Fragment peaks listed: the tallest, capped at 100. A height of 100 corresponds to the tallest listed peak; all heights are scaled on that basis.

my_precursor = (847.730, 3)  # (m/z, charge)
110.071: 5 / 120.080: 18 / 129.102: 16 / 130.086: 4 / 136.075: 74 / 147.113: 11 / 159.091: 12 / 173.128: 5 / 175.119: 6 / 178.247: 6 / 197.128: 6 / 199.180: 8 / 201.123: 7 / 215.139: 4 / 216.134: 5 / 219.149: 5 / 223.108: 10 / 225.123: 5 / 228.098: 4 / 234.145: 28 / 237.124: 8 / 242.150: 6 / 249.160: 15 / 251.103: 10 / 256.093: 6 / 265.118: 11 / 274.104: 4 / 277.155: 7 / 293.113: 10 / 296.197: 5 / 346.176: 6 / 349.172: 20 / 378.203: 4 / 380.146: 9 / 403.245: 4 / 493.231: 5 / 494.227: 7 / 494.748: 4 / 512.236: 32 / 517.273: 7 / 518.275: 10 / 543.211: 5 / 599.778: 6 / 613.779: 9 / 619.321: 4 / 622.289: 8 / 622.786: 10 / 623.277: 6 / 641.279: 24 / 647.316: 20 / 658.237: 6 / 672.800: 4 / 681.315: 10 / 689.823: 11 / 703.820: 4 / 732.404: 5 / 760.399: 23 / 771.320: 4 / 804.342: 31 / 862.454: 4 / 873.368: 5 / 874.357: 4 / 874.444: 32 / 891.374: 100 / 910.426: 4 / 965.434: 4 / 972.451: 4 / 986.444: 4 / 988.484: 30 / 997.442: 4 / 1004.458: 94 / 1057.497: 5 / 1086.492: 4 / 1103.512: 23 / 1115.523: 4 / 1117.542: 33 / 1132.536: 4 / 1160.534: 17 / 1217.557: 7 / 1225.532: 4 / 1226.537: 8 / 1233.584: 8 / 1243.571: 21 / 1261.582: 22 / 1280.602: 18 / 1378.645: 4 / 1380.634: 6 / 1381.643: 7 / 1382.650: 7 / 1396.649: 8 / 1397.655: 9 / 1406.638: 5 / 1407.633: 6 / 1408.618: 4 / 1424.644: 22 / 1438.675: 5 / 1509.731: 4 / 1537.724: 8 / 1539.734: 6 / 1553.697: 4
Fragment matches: 147.113 [y1]; 234.145 [y2]; 349.172 [y3]; 512.236 [y4]; 641.279 [y5]; 804.342 [y6]; 891.374 [y7]; 1004.458 [y8]; 1117.542 [y9]; 1280.602 [y10]; 1381.643 [y11]; 1438.675 [y12]; 1553.697 [y13]; 403.245 [b3]; 518.275 [b4]; 647.316 [b5]; 760.399 [b6]; 874.444 [b7]; 988.484 [b8]; 494.748 [b8(2+)]; 1103.512 [b9]; 1160.534 [b10]; 1261.582 [b11]; 1424.644 [b12]; 1537.724 [b13]; 129.102 [y1-H2O]; 130.086 [y1-NH3]; 216.134 [y2-H2O]; 494.227 [y4-H2O]; 873.368 [y7-H2O]; 986.444 [y8-H2O]; 1086.492 [b9-NH3]; 1243.571 [b11-H2O]; 622.289 [b11-H2O(2+)]; 622.786 [b11-NH3(2+)]; 1406.638 [b12-H2O]; 703.820 [b12-H2O(2+)]; 219.149 [a2]; 619.321 [a5]; 732.404 [a6]; 1132.536 [a10]; 1233.584 [a11]; 1396.649 [a12]; 1509.731 [a13]; 173.128 [int. IS-CO]; 201.123 [int. IS]; 223.108 [int. SY-CO]; 237.124 [int. TY-CO]; 249.160 [int. YI-CO]; 251.103 [int. SY]; 256.093 [int. N(+0.98)GT-H2O]; 265.118 [int. TY]; 274.104 [int. N(+0.98)GT]; 277.155 [int. YI]; 293.113 [int. YE]; 378.203 [int. TYI]; 380.146 [int. SYE]; 493.231 [int. ISYE]; 543.211 [int. SYEY]; 120.080 [imm(F)]; 136.075 [imm(Y)]; 1382.650 [y11 13C]; 1397.655 [a12 13C]; 1407.633 [b12-H2O 13C]
Ranking:
* FVRDELNNN(+0.98)GTYIISYEYDSK (secure)
Modified residues: deamidation on N9; Formula: C113H165N27O40; Theoretical neutral mass: 2540.1707 Da; Matched intensity: 83%; Cleavages seen: 18 of 20; Order not fixed by the main ion series: F1-R3

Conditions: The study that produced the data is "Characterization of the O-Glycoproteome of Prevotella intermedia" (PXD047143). The sample material stems from Prevotella intermedia ATCC 25611 = DSM 20706. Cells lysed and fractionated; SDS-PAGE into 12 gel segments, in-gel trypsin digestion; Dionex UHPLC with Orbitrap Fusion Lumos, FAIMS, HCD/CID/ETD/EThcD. Sample conditions: strain: ATCC 25611. Proteolysis was carried out with trypsin. The mass spectrometer was Orbitrap Fusion Lumos.